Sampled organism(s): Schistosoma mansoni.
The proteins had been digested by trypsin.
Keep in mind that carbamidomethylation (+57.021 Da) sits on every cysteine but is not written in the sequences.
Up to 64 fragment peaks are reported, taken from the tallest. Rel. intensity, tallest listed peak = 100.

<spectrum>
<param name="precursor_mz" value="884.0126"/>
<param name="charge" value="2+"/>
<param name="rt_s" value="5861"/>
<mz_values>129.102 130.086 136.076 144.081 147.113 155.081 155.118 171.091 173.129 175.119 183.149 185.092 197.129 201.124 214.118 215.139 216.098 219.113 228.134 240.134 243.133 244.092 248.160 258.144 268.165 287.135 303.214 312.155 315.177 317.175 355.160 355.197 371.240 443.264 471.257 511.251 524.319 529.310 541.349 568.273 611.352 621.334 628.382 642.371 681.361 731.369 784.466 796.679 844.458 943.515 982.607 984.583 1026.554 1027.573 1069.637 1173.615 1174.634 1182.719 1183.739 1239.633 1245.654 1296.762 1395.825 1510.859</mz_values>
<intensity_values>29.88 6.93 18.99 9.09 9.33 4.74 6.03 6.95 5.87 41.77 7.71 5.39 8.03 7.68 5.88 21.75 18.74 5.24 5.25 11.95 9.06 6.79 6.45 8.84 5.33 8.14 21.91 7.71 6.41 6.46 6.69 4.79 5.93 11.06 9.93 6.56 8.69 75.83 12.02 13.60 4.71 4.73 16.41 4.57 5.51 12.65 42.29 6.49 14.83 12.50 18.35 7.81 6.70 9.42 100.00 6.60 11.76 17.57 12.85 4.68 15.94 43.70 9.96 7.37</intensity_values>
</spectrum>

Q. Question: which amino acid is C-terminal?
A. That is arginine (R).

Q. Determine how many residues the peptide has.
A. It contains 17 residues.

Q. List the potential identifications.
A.
* KENVNISVVGVSPGLVR, 99%

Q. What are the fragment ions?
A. 175.119 [y1], 541.349 [y5], 628.382 [y6], 784.466 [y8], 982.607 [y10], 1069.637 [y11], 1182.719 [y12], 1296.762 [y13], 1395.825 [y14], 258.144 [b2], 471.257 [b4], 524.319 [y5-NH3], 611.352 [y6-NH3], 240.134 [b2-H2O], 355.160 [b3-NH3], 568.273 [b5-NH3], 681.361 [b6-NH3], 443.264 [a4], 155.081 [internal-PG], 173.129 [internal-IS-CO], 185.092 [internal-SP], 201.124 [internal-IS], 214.118 [internal-NV], 216.098 [internal-EN-CO], 228.134 [internal-NI], 244.092 [internal-EN], 268.165 [internal-PGL], 355.197 [internal-SPGL]
Another precursor seems to contribute: EISQAFM[Oxidation]VLSDPEKR/2 at m/z 883.45, with 243.133 [b2], 303.214 [y2], 529.310 [y4], 731.369 [y6], 844.458 [y7], 943.515 [y8]